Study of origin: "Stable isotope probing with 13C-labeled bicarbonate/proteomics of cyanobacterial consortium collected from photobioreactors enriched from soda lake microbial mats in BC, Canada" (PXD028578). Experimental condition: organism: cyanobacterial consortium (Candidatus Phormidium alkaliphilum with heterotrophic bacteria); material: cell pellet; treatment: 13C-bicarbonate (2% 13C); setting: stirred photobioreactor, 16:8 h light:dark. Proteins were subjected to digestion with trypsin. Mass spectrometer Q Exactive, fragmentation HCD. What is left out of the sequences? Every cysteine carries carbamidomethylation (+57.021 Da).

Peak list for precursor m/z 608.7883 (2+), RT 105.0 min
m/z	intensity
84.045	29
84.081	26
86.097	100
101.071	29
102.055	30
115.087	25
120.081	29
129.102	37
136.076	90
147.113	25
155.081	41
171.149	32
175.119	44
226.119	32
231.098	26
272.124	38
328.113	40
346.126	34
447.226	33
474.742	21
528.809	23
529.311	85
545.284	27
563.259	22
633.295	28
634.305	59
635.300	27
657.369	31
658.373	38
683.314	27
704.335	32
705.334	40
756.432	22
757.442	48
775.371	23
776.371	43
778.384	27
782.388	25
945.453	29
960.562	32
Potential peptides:
#1 DGVYVQMNYK, 0.90
Formula: C54H81N13O17S
Cleavages seen: 4 of 9
Order taken from the database: D1-V3, Q6-Y9
Annotated peaks:
immonium Y 136.076
b3 272.124
y1-H2O 129.102
immonium Q-NH3 84.045
immonium Q 101.071
y7 945.453
y5 683.314
immonium K-NH3 84.081
y6 782.388
y1 147.113